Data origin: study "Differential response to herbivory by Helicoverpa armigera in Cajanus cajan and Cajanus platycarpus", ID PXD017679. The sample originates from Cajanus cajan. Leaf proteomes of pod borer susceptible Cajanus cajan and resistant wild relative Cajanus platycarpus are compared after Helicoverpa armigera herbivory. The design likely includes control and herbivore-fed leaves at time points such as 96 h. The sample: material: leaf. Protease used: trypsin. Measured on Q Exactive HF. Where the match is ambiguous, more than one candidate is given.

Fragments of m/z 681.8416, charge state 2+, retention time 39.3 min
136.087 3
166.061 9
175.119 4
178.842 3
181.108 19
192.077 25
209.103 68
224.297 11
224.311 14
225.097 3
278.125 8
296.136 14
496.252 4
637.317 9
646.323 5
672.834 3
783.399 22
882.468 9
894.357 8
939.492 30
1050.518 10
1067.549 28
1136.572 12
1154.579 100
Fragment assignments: y1 (175.119); a2 (181.108); b2 (209.103); internal HS (225.097); b3-18 (278.125); b3 (296.136); y4 (496.252); y12-18^2 (637.317); y12^2 (646.323); precursor-18^2 (672.834); y7 (783.399); y8 (882.468); y9 (939.492); y10-17 (1050.518); y10 (1067.549); y11-18 (1136.572); y11 (1154.579)
First choice: AHSQGVTSVSFSR
Probability correct: 99%
Chemical formula: C57H91N19O20 | Precursor error: -0.1 ppm | Backbone bonds with an ion: 8 of 12 | Organism: Cajanus cajan | Neutral mass: 1361.669 Da